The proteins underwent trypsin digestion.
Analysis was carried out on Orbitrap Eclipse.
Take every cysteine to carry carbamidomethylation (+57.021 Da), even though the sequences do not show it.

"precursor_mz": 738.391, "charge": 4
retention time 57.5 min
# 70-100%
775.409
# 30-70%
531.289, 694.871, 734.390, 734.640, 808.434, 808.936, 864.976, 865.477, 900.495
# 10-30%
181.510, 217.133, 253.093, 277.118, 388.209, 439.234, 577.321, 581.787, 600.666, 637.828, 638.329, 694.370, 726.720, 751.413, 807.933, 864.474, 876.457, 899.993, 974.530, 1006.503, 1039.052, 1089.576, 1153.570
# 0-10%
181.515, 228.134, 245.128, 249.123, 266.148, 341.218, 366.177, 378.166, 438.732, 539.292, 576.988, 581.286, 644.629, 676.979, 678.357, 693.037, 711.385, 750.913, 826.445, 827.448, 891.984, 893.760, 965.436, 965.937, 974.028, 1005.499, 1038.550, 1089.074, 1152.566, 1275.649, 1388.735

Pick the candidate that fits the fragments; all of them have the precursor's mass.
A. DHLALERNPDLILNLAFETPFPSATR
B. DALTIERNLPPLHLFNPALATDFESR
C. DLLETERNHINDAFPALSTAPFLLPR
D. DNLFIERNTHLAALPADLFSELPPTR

A, i.e. DHLALERNPDLILNLAFETPFPSATR. Tally of matched b and y ions: 18 for A, 1 for B, 5 for C and 1 for D.

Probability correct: 0.99
Ions assigned:
253.093  b2+
266.148  y5++
341.218  int. ILN
366.177  b3+
378.166  int. FET
388.209  y7++
438.732  y8++
531.289  y5+
581.286  b10++
581.787  b10++ isotope
637.828  b11++
638.329  b11++ isotope
678.357  y6+
694.370  b12++
694.871  b12++ isotope
750.913  b13++
775.409  y7+
807.933  b14++
864.474  b15++
876.457  y8+
899.993  b16++
1005.499  y9+
1006.503  y9+ isotope
1152.566  y10+